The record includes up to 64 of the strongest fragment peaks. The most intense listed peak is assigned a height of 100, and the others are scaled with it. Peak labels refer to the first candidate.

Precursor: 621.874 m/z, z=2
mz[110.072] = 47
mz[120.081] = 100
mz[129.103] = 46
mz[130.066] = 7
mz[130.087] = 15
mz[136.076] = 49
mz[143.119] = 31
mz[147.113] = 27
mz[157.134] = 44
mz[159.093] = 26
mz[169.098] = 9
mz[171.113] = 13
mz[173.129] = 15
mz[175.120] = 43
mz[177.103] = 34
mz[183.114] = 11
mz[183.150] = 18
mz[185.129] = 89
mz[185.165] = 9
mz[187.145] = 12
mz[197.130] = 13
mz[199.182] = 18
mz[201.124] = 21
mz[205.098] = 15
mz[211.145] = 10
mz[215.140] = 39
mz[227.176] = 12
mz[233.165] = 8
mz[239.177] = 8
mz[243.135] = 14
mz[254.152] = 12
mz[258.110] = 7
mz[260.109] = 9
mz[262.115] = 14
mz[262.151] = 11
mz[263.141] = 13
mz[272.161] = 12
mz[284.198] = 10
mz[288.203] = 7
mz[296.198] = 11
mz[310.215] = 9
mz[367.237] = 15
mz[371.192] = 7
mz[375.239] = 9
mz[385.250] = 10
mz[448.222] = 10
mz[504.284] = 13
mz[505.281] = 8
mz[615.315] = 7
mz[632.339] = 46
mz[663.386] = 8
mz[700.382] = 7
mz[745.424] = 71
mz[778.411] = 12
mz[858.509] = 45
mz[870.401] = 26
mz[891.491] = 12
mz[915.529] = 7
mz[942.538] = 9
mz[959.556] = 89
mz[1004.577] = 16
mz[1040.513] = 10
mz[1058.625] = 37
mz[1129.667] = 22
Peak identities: 959.56 is y8 | 185.13 is b2 | 745.42 is y6 | 632.34 is y5 | 858.51 is y7 | 157.13 is a2 | 175.12 is y1 | 215.14 is internal-TL | 1058.63 is y9 | 143.12 is internal-AV-CO | 1129.67 is y10 | 201.12 is internal-VT | 199.18 is internal-LL-CO | 173.13 is internal-VT-CO | 367.24 is b4-H2O | 243.14 is internal-EI | 504.28 is y4 | 197.13 is internal-TL-H2O | 171.11 is internal-AV | 227.18 is internal-LL | 254.15 is internal-AVT-H2O | 187.15 is internal-TL-CO | 272.16 is internal-AVT | 183.11 is internal-VT-H2O | 262.15 is y2 | 284.20 is b3 | 385.25 is b4 | 375.24 is y3 | 942.54 is y8-NH3 | 615.32 is y5-NH3 | 258.11 is internal-QE | 371.19 is internal-LQE
Call: IAVTLLQEISR
Match confidence: confident, 99%
Chemical formula: C55H99N15O17 | Monoisotopic mass: 1241.7343 Da | Measured neutral mass: 1241.733 Da

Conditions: The proteins underwent trypsin digestion. The fragmentation method was HCD.